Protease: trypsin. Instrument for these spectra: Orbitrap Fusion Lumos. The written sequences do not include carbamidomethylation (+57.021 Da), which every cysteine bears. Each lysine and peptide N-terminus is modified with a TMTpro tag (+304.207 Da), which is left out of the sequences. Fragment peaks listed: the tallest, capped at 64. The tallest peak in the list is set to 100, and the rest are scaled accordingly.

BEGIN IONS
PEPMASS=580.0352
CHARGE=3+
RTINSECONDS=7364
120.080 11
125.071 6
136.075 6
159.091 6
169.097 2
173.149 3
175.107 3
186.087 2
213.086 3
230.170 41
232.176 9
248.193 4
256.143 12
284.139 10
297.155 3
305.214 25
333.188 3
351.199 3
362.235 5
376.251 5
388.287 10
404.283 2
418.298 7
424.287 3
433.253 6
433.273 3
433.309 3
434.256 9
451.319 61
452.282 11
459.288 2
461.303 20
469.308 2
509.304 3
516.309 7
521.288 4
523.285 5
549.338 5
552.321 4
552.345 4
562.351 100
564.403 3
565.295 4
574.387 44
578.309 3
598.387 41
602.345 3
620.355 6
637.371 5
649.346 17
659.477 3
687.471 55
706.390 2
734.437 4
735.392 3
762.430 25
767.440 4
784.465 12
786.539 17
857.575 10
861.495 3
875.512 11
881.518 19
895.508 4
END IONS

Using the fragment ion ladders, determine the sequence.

Precursor m/z = 580.0352, charge = 3+, neutral mass = 1737.084 Da.

y series, reading in from the C-terminus, initial value water plus a proton (19.018):
y1 451.319: +432.301 = K(+304.21)
y2 598.387: +147.068 = F
y3 784.465: +186.078 = W
y4 881.518: +97.053 = P
What is left from the last y ion to MH+: 856.57 = an unresolved gap

b series from the N-terminal end, starting value H+ (1.007):
b1 362.235: +361.228 = G with the terminal +304.21
b2 461.303: +99.068 = V
b3 574.387: +113.084 = L/I
b4 687.471: +113.084 = L/I
b5 786.539: +99.068 = V
b6 857.575: +71.036 = A

Calculated mass 1737.084 Da; matched peptide GVLLVAPWFK. The ladders do not distinguish L from I.

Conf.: 99%
Fragment ions: y1 at 451.319, b4 at 687.471, b3 at 574.387, y2 at 598.387, intact tag at 305.214, b2 at 461.303, y4 at 881.518, b5 at 786.539, int PW-CO at 256.143, y3 at 784.465, imm. F at 120.080, int PW at 284.139, b6 at 857.575, imm. W at 159.091, b1 at 362.235, y3-NH3 at 767.440, a4 at 659.477, a2 at 433.309, int AP at 169.097